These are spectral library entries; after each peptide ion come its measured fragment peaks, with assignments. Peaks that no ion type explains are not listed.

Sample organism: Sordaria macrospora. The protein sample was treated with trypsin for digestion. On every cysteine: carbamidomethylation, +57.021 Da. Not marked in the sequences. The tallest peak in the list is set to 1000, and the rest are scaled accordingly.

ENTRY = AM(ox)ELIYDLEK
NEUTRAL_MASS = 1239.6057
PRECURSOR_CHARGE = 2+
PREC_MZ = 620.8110
#m/z (Th)	Height	ion
86.095	352	immonium L/I
102.055	59	immonium E
129.102	158	y1-H2O
130.086	97	y1-NH3
136.076	125	immonium Y
147.112	255	y1
155.081	395	b2-CH4SO
215.138	65	internal EL-CO
219.079	624	b2
227.176	31	internal LI
243.133	152	internal EL
249.090	30	internal M(ox)E-CO
258.144	142	y2-H2O
276.155	214	y2
277.086	169	internal M(ox)E
279.099	42	internal YD
284.124	208	b3-CH4SO
330.110	28	b3-H2O
338.207	26	internal ELI-H2O
348.122	550	b3
356.216	67	internal ELI
358.161	31	internal DLE
389.239	317	y3
390.169	87	internal M(ox)EL
392.181	294	internal IYD
397.208	107	b4-CH4SO
433.208	41	a4
461.204	191	b4
504.266	426	y4
510.295	27	b5-CH4SO
521.221	129	internal YDLE
588.812	179	prec-CH4SO^2
667.328	853	y5
780.412	884	y6
788.380	37	b7-CH4SO
893.498	577	y7
1004.527	221	y8-H2O
1022.544	1000	y8
Chance of being right: 0.99

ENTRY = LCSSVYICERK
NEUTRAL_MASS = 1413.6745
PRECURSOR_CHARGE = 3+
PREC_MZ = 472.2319
#m/z (Th)	Height	ion
129.102	173	y1-H2O
130.087	41	y1-NH3
133.043	83	immonium C(cam)
136.076	306	immonium Y
147.076	33	internal SS-CO
147.113	53	y1
157.061	48	internal SS-H2O
175.071	55	internal SS
220.075	64	internal CS-CO
246.127	33	a2
248.068	78	internal CS
274.123	88	b2
303.213	76	y2
317.091	131	internal CSS-H2O
335.101	74	internal CSS
432.255	58	y3
434.172	19	internal CSSV
437.200	44	internal SSVY
484.254	58	y7^2
527.769	91	y8^2
547.258	22	b5
575.257	39	y4-NH3
592.286	528	y4
651.300	176	y10^2
705.370	541	y5
850.416	20	y6-H2O
851.401	35	y6-NH3
868.432	1000	y6
967.501	179	y7
1054.531	169	y8
1141.564	367	y9
Chance of being right: 0.99

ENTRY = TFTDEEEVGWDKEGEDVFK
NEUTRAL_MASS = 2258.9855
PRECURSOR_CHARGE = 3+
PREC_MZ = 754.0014
#m/z (Th)	Height	ion
189.088	16	internal TD-CO
199.072	14	internal TD-H2O
217.082	49	internal TD
221.128	1000	a2
241.083	32	internal EE-H2O
245.076	30	internal DE
249.123	190	b2
259.091	44	internal EE
276.171	15	y2-H2O
294.181	154	y2
302.100	12	internal GED
346.123	52	internal TDE
370.124	14	internal EEE-H2O
374.122	14	internal DEE
388.133	16	internal EEE
393.249	62	y3
475.165	32	internal TDEE
503.161	28	internal DEEE
508.276	36	y4
694.342	104	y6
805.369	14	y7-H2O
823.387	58	y7
898.406	20	y15^2
947.396	16	y16-NH3^2
951.467	77	y8
997.933	18	y17-NH3^2
1006.431	32	y17^2
1066.504	86	y9
1252.580	20	y10
1309.599	267	y11
1408.674	30	y12
Chance of being right: 0.99

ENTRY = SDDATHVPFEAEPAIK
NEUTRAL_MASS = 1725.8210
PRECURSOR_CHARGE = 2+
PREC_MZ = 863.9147
#m/z (Th)	Height	ion
129.102	38	y1-H2O
130.087	29	y1-NH3
141.102	14	internal PA-CO
147.113	64	y1
169.097	62	internal PA
209.139	38	internal HV-CO
237.134	67	internal HV
239.114	17	internal TH
260.197	57	y2
282.181	39	internal PAI
318.092	43	b3
338.182	31	internal THV
374.172	18	internal PFE
428.287	388	y4
445.211	16	internal PFEA
472.166	20	b5-H2O
557.329	25	y5
574.250	78	internal PFEAE
585.760	23	b11^2
599.241	114	a6
609.226	137	b6-H2O
627.237	302	b6
628.368	48	y6
650.278	19	b12^2
698.308	118	a7
708.294	59	b7-H2O
726.304	502	b7
757.407	17	y7
762.891	20	y14^2
904.480	18	y8
1001.530	1000	y9
1099.464	37	b10
1100.605	146	y10
1170.499	37	b11
1237.659	77	y11
1299.548	183	b12
1338.714	18	y12
1467.640	73	b14
1580.721	36	b15
Chance of being right: 0.99